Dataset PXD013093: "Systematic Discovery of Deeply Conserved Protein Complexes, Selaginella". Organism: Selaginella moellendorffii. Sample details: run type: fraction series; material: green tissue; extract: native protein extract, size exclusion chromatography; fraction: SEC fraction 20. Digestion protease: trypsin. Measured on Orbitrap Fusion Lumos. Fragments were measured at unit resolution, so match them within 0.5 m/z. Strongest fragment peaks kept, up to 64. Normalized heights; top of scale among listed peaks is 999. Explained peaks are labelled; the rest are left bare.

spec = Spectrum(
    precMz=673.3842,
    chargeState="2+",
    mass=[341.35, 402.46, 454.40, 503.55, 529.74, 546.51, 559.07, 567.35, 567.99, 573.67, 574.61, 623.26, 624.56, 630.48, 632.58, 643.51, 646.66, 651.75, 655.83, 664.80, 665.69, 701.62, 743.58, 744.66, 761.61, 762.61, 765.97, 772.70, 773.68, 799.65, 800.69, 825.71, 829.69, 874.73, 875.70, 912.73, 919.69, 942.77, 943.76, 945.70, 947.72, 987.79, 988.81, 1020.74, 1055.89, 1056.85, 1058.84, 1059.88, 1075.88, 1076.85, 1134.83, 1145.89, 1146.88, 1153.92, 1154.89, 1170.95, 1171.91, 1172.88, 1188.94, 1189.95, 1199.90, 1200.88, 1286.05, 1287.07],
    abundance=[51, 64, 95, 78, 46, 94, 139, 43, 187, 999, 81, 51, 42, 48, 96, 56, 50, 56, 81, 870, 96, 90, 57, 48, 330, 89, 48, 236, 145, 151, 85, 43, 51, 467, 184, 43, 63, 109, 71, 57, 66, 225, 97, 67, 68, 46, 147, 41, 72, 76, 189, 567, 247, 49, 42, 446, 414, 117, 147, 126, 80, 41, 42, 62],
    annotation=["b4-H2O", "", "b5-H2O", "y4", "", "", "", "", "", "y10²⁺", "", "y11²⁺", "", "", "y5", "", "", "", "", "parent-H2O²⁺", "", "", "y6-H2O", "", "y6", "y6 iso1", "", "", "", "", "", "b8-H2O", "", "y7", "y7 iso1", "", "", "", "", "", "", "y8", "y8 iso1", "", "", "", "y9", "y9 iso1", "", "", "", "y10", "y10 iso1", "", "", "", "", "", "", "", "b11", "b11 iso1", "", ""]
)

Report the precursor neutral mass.
From (m/z − 1.00728) × 2 we get 1344.754 Da.

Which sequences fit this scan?
TVSALIEELKDK (prob. 0.99)